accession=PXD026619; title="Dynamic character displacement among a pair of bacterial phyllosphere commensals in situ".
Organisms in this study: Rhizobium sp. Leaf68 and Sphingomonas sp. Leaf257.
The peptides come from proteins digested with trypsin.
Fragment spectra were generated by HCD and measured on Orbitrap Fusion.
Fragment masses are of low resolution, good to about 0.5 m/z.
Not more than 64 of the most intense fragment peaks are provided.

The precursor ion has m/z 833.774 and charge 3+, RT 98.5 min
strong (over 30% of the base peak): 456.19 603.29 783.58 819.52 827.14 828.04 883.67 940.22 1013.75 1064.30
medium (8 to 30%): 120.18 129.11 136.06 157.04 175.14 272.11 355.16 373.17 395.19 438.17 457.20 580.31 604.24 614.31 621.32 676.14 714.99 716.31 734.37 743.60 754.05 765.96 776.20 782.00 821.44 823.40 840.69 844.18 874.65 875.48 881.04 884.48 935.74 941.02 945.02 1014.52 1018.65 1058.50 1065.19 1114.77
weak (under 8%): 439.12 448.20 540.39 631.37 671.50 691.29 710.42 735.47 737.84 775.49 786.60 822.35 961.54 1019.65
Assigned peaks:
ion	m/z
y1 +R	175.14
y3 +GY	395.19
y10 2+	580.31
y12 2+ +RL	714.99
y13 2+ +H	783.58
y14 2+ +S	827.14
y15 2+ +I	883.67
y17 2+ +FL	1013.75
y17 3+	676.14
y18 2+ +T	1064.30
y19 2+ +T	1114.77
y19 3+	743.60
y20 3+ +D	782.00
b1 +(carb)-I	157.04
b2 +D	272.11
b3 +T	373.17
b6 +TFL	734.37
b10 2+	614.31
b14 2+	840.69
y15-H2O 2+	874.65
b3-H2O	355.16
b4-H2O	456.19
b6-H2O	716.31
b12-H2O 2+	710.42
a1	129.11
y5 or b5	621.32
y16 2+ or b16 2+	940.22
F immonium	120.18
Y immonium	136.06
b4-H2O iso1	457.20
Interpretation: (carb)-IDTTFLISHRLPLEQAPEGYR
Reliability: fairly confident, 85%
Other possibilities: none in contention
Intensity explained: 65%
Cleavages seen: 13 of 20
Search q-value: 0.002
From protein: Glutathione-dependent formaldehyde dehydrogenase (N4G62_01635, A0ABU5LLC0)
Precursor neutral mass: 2498.300 Da